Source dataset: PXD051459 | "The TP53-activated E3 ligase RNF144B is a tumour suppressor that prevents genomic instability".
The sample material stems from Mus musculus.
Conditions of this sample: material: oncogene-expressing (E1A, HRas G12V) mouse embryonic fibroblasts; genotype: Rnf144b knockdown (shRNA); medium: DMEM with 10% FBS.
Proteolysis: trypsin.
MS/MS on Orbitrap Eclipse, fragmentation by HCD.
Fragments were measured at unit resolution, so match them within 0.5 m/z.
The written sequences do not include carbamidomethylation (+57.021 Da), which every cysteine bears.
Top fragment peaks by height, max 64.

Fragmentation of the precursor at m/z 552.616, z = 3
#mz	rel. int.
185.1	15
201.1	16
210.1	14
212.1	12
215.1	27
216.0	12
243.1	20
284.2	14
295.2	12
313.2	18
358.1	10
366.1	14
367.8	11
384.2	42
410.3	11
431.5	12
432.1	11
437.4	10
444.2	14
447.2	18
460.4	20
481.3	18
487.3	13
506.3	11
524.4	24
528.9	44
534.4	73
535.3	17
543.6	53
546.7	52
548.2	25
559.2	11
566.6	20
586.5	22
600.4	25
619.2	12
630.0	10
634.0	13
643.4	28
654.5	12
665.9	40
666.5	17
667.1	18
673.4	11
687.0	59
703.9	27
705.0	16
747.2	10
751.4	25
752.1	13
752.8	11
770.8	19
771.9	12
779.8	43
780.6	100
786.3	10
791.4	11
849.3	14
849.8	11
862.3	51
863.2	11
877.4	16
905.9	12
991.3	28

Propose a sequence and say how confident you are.
* PGESGGDGLRPQIASSK (confidence 99%)

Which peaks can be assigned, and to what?
687.0 y14++, 546.7 p-H2O+++, 528.9 y10++, 779.8 y16++, 643.4 y13++, 751.4 y15++, 600.4 b7, 586.5 y11++, 284.2 b3, 487.3 y5-H2O, 410.3 b5-H2O or y12+++

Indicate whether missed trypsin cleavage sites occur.
Count: 0.

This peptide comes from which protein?
Mediator of RNA polymerase II transcription subunit 1 (Med1, Q925J9), residues 1415 to 1431.

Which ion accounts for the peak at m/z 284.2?
Peak m/z 284.2 -> b3: the first 3 residues (PGE), charge 1+.